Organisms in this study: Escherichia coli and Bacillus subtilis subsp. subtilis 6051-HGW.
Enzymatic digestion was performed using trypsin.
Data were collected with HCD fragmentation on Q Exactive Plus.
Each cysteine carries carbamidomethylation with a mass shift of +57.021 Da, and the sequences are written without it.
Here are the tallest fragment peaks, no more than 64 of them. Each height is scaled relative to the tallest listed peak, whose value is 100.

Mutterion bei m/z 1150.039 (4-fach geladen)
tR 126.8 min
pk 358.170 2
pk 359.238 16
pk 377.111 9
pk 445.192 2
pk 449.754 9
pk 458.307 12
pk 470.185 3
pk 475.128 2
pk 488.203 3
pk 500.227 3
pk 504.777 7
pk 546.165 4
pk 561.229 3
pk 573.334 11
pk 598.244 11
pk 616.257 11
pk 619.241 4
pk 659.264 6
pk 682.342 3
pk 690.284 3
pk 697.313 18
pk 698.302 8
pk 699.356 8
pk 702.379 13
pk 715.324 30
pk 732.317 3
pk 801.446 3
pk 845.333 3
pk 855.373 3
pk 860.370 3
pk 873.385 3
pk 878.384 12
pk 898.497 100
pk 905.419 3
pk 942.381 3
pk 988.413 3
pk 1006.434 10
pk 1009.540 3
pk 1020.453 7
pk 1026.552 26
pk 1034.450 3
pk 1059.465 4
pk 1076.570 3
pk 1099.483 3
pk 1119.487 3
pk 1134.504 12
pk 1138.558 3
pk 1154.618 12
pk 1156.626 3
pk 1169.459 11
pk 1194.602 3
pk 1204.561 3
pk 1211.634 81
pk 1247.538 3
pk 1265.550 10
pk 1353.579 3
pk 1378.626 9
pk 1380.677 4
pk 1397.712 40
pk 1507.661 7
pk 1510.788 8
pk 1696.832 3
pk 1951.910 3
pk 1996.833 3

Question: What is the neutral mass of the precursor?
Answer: 4596.127 Da, i.e. (m/z − 1.00728) × 4.

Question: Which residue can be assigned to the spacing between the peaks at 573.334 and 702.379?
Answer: The difference is 129.045, which corresponds to glutamate (E), residue mass 129.043.

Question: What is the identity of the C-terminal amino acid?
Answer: Arginine (R).

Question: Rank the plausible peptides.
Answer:
1. EETQQVYQQMLECTDIAFLTLDDEDALWGQQPVEDVIAR, 0.99

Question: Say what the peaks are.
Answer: 359.238 y3 | 458.307 y4 | 573.334 y5 | 702.379 y6 | 801.446 y7 | 898.497 y8 | 449.754 y8++ | 1026.552 y9 | 1154.618 y10 | 1211.634 y11 | 1397.712 y12 | 699.356 y12++ | 1510.788 y13 | 1696.832 y15 | 488.203 b4 | 616.257 b5 | 715.324 b6 | 878.384 b7 | 1006.434 b8 | 1134.504 b9 | 1265.550 b10 | 1378.626 b11 | 1507.661 b12 | 1996.833 b16 | 1009.540 y9-NH3 | 504.777 y9-H2O++ | 1194.602 y11-NH3 | 1380.677 y12-NH3 | 470.185 b4-H2O | 598.244 b5-H2O | 697.313 b6-H2O | 698.302 b6-NH3 | 860.370 b7-H2O | 1247.538 b10-H2O | 358.170 internal TQQ | 377.111 internal CTD | 445.192 internal TLDD | 475.128 internal DDED | 500.227 internal WGQQ

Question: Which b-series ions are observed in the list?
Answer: b4, b5, b6, b7, b8, b9, b10, b11, b12 and b16.